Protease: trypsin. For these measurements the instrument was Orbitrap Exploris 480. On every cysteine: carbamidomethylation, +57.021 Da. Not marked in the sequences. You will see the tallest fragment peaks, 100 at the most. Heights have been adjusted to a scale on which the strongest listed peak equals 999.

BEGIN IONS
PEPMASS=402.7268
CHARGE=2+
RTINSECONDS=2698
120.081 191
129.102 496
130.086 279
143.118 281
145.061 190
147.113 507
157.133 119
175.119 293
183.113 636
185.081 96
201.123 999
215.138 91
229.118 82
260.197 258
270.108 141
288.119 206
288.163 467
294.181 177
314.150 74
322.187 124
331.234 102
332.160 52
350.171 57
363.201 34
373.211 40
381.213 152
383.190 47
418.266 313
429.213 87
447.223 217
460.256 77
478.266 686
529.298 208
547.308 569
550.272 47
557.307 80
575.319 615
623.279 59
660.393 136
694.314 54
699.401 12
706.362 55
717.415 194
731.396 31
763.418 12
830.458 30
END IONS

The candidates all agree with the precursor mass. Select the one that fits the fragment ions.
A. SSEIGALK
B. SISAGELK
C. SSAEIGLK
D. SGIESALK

The answer is D. b and y ions with a match: 4 for A, 4 for B, 3 for C and 8 for D.

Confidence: 99%
Identified fragments: y1 (147.113), y2 (260.197), y3 (331.234), y4 (418.266), y5 (547.308), y6 (660.393), y7 (717.415), b2 (145.061), y1-18 (129.102), y1-17 (130.086), y4-17(2+) (201.123), y5-18 (529.298), y6-17(2+) (322.187), y7-18 (699.401), internal-ESA-18 (270.108), internal-ESA (288.119)